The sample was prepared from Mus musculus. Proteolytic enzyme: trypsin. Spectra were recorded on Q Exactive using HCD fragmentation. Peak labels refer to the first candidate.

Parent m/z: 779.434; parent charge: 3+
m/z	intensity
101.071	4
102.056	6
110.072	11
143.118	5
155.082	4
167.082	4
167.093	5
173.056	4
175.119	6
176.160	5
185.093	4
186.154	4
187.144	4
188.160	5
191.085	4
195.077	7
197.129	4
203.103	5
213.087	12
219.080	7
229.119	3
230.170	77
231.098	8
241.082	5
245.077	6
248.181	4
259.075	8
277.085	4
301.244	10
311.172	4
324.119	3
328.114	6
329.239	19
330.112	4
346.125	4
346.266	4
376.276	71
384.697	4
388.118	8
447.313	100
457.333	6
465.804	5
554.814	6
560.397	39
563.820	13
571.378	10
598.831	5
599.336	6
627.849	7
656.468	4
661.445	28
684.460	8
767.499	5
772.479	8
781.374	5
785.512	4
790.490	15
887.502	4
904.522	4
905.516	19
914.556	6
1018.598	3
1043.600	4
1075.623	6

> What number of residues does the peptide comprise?
Number of residues: 17.

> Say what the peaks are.
376.276 = y1, 447.313 = y2, 560.397 = y3, 661.445 = y4, 790.490 = y5, 905.516 = y6, 1018.598 = y7, 1075.623 = y8, 457.333 = b2, 571.378 = b3, 684.460 = b4, 785.512 = b5, 914.556 = b6, 1043.600 = b7, 772.479 = y5-H2O, 887.502 = y6-H2O, 767.499 = b5-H2O, 656.468 = a4, 191.085 = M(ox)A-CO internal, 203.103 = TE-CO internal, 213.087 = TE-H2O internal, 219.080 = M(ox)A internal, 229.119 = LD internal, 231.098 = TE internal, 245.077 = DE internal, 259.075 = EM(ox)-H2O internal, 277.085 = EM(ox) internal, 328.114 = DET-H2O internal, 346.125 = DET internal, 102.056 = imm. E, 230.170 = tag ion

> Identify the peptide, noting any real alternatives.
1. VK(tmt)NLTEEM(ox)AGLDETIAK(tmt) (99%)

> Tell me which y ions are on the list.
y1, y2, y3, y4, y5, y6, y7 and y8.

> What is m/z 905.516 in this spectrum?
Ion y6 is the peak at m/z 905.516: the last 6 residues (DETIAK), charge 1+.